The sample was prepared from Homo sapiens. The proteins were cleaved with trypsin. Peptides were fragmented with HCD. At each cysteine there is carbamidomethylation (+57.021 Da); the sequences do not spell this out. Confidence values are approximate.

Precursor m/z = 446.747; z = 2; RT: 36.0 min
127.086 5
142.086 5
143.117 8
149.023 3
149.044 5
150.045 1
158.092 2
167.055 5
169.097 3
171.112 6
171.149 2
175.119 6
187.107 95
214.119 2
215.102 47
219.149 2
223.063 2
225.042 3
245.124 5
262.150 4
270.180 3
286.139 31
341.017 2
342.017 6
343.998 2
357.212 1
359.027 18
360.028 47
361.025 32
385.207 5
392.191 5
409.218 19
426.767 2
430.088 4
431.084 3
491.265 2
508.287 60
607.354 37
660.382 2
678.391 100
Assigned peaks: {"175.119": "y1", "262.150": "y2", "409.218": "y3", "508.287": "y4", "607.354": "y5", "678.391": "y6", "215.102": "b2", "286.139": "b3", "385.207": "b4", "158.092": "y1-NH3", "245.124": "y2-NH3", "392.191": "y3-NH3", "491.265": "y4-NH3", "660.382": "y6-H2O", "187.107": "a2", "357.212": "a4", "143.117": "VA-CO internal", "171.112": "VA internal", "270.180": "VAV internal"}
Matches: {"DVAVVFSR": "almost certain, 99%"}
PTMs: none
Chemical formula: C40H65N11O12
Bonds covered: 6 of 7
Source protein: Zinc finger protein 227 (ZNF227, Q86WZ6)
Residues: 27-34
Measured neutral mass: 891.479 Da